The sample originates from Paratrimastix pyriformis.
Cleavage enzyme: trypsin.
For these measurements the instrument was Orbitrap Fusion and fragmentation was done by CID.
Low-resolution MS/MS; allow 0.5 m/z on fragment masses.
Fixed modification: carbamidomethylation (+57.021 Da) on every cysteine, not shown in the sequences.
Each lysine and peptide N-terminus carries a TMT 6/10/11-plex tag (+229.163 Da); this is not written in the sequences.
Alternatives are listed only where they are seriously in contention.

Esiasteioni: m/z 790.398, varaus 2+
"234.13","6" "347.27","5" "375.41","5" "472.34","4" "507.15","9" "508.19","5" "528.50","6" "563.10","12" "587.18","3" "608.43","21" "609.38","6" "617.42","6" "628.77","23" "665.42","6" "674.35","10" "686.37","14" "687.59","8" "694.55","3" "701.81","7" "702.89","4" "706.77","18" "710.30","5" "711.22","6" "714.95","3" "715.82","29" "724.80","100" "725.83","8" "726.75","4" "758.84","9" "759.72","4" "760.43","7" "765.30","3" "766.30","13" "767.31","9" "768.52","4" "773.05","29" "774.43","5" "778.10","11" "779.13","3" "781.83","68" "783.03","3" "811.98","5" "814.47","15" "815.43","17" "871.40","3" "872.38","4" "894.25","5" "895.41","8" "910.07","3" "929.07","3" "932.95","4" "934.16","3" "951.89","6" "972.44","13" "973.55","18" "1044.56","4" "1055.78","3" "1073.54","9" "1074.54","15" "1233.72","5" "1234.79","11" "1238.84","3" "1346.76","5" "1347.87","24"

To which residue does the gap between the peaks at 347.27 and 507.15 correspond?
That is a gap of 159.88, so it matches cysteine (C) with carbamidomethylation (residue mass 160.03).

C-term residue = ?
N = asparagine.

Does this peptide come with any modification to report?
Modifications to report: none.

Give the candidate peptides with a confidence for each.
IEDVQGTTCLTN - confident

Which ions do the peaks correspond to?
y2: 234.13
y3: 347.27
b2: 472.34
y4: 507.15
b3: 587.18
y5: 608.43
y5 M+1: 609.38
b4: 686.37
y7: 766.30
precursor-H2O²⁺: 781.83
b5: 814.47
b6: 871.40
b7: 972.44
b8: 1073.54
b9: 1233.72
b10: 1346.76

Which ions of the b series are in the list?
b2, b3, b4, b5, b6, b7, b8, b9 and b10.